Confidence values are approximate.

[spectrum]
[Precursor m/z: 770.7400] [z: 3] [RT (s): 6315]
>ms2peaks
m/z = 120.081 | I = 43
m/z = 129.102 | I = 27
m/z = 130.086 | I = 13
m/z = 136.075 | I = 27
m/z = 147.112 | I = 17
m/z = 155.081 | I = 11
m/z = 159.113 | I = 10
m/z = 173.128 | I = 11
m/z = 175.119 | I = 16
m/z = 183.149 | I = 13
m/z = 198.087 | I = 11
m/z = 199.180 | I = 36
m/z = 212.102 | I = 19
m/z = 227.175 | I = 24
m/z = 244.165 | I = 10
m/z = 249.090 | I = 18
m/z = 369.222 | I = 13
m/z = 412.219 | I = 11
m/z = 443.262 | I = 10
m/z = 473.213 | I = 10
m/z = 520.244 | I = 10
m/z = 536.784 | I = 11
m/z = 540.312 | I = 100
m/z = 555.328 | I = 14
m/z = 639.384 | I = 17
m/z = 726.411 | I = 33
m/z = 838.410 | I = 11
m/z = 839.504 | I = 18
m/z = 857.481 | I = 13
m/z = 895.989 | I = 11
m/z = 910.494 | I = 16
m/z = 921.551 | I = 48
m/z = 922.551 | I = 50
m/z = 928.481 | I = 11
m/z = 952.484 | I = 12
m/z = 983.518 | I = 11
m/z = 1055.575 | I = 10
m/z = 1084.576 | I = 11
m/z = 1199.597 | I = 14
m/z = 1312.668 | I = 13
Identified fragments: 147.112: y1 +K, 443.262: y5, 540.312: y6 +P, 639.384: y7 +V, 726.411: y8 +S, 839.504: y9 +L, 895.989: y18++, 249.090: b2 +M[Oxidation]T, 520.244: b5 +LGT, 928.481: b9, 129.102: y1-H2O, 130.086: y1-NH3, 473.213: PNFN internal, 120.081: imm. F
Assignment: M[Oxidation]TLGTPPTLPNFNALSVPPAGAK (prob. 0.90)
Modified residues: oxidation on M1 | Molecular formula: C104H168N26O31S | Intensity explained: 43% | Cleavages seen: 9 of 22 | Taxon: Homo sapiens | Stretches of unproven order: M1-T2, L3-T5, P6-L9, P10-A14, P19-A22

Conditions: organism=Homo sapiens. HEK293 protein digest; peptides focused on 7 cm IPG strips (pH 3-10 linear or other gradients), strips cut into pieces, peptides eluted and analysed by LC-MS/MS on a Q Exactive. Protease for the digest: trypsin. Spectra were acquired by HCD fragmentation.